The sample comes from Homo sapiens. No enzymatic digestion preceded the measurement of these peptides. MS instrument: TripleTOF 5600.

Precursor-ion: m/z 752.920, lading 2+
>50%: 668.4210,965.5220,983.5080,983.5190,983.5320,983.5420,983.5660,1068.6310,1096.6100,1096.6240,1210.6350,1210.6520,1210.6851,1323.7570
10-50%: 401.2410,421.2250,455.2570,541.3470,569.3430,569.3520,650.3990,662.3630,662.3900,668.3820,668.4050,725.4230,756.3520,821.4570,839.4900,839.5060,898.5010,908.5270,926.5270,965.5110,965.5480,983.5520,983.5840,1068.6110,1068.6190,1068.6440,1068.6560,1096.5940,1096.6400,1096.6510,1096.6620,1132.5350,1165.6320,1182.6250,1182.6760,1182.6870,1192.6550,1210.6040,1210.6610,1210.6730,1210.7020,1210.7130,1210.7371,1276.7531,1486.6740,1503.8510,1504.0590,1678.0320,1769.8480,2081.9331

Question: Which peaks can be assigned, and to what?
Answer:
- b9-NH3^2, 455.2570
- a5, 541.3470
- b5, 569.3430
- b6-H2O, 650.3990
- b13^2, 662.3630
- b6, 668.4050
- b7, 725.4230
- b8-H2O, 821.4570
- b8, 839.4900
- a9, 898.5010
- b9-H2O, 908.5270
- b9, 926.5270
- b10-H2O, 965.5110
- b10, 983.5320
- a11, 1068.6190
- b11, 1096.6100
- a12, 1182.6760
- b12-H2O, 1192.6550
- b12, 1210.6520
- b13, 1323.7570

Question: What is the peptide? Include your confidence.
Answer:
- EVARIVGNSGLNIY - 0.99